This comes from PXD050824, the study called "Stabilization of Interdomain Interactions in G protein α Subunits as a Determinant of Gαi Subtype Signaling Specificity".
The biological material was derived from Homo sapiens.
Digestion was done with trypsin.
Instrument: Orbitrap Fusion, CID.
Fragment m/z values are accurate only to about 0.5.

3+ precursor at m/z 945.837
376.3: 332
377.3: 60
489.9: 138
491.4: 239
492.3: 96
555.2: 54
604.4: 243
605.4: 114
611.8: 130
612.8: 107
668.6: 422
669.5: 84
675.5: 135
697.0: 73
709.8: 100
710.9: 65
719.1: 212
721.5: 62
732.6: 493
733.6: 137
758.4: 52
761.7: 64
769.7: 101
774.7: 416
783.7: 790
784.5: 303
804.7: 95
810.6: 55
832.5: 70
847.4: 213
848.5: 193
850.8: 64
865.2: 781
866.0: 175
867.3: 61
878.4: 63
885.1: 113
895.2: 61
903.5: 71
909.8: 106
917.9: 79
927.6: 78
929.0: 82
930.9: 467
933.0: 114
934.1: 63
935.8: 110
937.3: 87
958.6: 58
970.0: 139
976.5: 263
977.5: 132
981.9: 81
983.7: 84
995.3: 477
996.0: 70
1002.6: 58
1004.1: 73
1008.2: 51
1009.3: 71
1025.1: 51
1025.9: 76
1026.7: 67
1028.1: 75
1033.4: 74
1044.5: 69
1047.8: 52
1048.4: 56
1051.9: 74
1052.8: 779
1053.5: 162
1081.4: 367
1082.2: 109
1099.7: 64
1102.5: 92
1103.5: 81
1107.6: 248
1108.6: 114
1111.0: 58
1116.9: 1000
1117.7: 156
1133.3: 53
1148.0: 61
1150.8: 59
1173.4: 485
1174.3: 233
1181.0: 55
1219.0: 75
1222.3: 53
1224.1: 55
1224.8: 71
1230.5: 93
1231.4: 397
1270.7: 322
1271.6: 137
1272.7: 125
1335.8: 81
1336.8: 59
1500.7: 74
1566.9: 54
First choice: [TMT6plex]-YK[TMT6plex]PMMIITEYMEN[Deamidated]GALDK[TMT6plex]
Posterior probability: 98%
Mods: a TMT 6/10/11-plex tag on the N-terminus, a TMT 6/10/11-plex tag on K2, deamidation on N13 and a TMT 6/10/11-plex tag on K18; Theoretical neutral mass: 2834.4877 Da; Intensity explained: 63%; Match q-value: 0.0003; Precursor neutral mass: 2834.489 Da
Annotation: 376.3 is y1; 377.3 is y1+i; 489.9 is b4²⁺; 491.4 is y2; 492.3 is y2+i; 604.4 is y3; 605.4 is y3+i; 611.8 is b6²⁺; 668.6 is b7²⁺; 675.5 is y4; 719.1 is b8²⁺; 732.6 is y5; 733.6 is y5+i; 774.7 is b9-H2O²⁺; 783.7 is b9²⁺; 847.4 is y6 or b3; 865.2 is b10²⁺; 930.9 is b11²⁺; 958.6 is y7-H2O; 976.5 is y7; 977.5 is y7+i; 995.3 is y15²⁺ or b12²⁺; 1052.8 is b13²⁺; 1081.4 is b14²⁺; 1107.6 is y8; 1108.6 is y8+i; 1116.9 is b15²⁺; 1173.4 is b16²⁺; 1230.5 is b17²⁺; 1270.7 is y9; 1271.6 is y9+i; 1335.8 is b7; 1336.8 is b7+i; 1500.7 is y11